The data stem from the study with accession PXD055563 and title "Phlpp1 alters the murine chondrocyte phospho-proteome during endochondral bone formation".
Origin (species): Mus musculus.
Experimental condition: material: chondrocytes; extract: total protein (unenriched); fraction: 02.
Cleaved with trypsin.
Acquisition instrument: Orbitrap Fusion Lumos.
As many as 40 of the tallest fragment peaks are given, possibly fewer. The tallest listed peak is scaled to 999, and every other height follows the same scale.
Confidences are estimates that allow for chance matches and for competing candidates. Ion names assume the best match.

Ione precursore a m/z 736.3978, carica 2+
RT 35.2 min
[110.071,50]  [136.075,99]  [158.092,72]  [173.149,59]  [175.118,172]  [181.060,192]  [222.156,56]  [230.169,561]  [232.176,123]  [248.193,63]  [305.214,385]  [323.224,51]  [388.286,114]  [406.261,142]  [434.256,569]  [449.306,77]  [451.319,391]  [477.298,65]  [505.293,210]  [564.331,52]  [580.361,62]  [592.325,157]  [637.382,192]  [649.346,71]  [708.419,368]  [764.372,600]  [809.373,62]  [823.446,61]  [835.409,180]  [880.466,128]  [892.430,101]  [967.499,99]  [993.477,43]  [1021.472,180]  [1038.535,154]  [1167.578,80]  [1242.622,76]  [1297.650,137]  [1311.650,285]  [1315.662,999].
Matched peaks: y1 +K[+304.2071] = 451.319; y2 +E = 580.361; y3 +G = 637.382; y4 +A = 708.419; y5 +D = 823.446; y6 +G = 880.466; y7 +S = 967.499; y8 +A = 1038.535; b1 +[+304.2071]-E = 434.256; b2 +A = 505.293; b3 +S = 592.325; b4 +G = 649.346; b5 +D = 764.372; b6 +A = 835.409; b7 +G = 892.430; b8 +E = 1021.472; a1 = 406.261; a2 = 477.298; a3 = 564.331; a8 = 993.477; cleaved tag = 305.214
Assignment: [+304.2071]-EASGDAGEK[+304.2071]
Probability correct: 99%
Lower-ranked matches: none
Chemical formula: C49[13C]14H104N12[15N]4O23
Mass error: -0.1 ppm
Explained intensity: 56%
Bonds covered: 8 of 8
Taxon: Mus musculus
Order taken from the database: none